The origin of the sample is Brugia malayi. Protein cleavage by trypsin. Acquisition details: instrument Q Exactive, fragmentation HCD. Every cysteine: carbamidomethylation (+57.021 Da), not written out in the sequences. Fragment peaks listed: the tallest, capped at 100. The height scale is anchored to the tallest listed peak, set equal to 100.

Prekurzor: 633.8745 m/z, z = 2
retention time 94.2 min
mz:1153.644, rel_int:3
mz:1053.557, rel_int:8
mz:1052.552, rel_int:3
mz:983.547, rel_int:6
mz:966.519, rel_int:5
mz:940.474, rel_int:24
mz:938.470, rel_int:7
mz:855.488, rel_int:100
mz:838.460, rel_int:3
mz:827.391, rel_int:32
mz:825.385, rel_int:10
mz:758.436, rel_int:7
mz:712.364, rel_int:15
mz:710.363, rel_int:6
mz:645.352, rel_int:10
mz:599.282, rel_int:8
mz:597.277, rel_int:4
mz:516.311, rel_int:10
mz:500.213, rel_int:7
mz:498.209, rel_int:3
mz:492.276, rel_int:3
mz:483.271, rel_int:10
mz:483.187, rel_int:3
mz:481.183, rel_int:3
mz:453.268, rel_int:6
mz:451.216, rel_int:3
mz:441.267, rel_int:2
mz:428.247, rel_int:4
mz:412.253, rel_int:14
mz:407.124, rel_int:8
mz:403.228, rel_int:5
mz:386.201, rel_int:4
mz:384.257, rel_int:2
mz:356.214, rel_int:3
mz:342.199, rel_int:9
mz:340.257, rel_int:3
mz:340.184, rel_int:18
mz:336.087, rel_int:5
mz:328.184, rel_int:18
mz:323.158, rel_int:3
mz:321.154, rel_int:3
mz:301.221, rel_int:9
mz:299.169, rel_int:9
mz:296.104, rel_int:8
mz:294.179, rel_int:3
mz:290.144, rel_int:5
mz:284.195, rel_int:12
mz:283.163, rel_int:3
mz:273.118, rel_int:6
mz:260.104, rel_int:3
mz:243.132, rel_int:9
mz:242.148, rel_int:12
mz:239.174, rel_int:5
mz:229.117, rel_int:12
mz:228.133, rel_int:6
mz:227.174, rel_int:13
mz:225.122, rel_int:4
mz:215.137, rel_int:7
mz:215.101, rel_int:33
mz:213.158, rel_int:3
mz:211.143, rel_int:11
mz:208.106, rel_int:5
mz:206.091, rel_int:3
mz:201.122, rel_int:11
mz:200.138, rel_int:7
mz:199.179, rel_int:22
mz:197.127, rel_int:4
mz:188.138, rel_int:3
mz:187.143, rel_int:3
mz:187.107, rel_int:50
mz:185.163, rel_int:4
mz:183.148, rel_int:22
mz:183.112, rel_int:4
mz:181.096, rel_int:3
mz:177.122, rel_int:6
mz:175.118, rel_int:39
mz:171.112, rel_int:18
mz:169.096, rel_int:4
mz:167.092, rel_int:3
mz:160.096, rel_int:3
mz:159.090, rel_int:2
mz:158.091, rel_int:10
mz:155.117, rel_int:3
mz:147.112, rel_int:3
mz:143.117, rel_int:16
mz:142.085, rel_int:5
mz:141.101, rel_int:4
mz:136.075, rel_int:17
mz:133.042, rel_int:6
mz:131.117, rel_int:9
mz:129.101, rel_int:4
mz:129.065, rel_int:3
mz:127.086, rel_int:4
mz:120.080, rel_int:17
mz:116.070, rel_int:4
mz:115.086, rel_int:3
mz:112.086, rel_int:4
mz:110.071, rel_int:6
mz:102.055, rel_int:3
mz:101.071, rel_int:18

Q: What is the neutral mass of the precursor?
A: A neutral mass of 1265.734 Da follows from (m/z − 1.00728) × 2.

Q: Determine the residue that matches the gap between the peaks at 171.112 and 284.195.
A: The step is 113.083; leucine or isoleucine (L/I) has residue mass 113.084 and matches it.

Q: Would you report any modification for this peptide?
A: No, there is none to report.

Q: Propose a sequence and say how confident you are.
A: LGLQPIELLDR
ID confidence: 99%
Other candidates: none in contention

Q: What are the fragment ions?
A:
imm(Q)	101.071
imm(E)	102.055
imm(R-NH3)	112.086
a2	143.117
y1-NH3	158.091
b2	171.112
y1	175.118
y2-NH3	273.118
b3	284.195
y2	290.144
internal-GLQ	299.169
internal-PIE	340.184
internal-LLD	342.199
internal-IEL	356.214
a4	384.257
y3-NH3	386.201
y3	403.228
b4	412.253
y7++	428.247
internal-PIEL	453.268
y8-H2O++	483.271
y8++	492.276
y4	516.311
y5	645.352
y6	758.436
y7-NH3	838.460
y7	855.488
y8-NH3	966.519
y8	983.547
y10	1153.644

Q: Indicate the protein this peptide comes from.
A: BMA-SNF-1, isoform a (bma-snf-1, A0A0K0JLY7), residues 361 to 371.

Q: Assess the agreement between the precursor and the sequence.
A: The m/z calculates to 633.8744, so the error is +0.1 ppm.

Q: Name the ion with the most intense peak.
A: m/z 855.488 = y7; the last 7 residues (PIELLDR), charge 1+.

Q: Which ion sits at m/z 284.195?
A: The ion b3 accounts for m/z 284.195: the first 3 residues (LGL), charge 1+.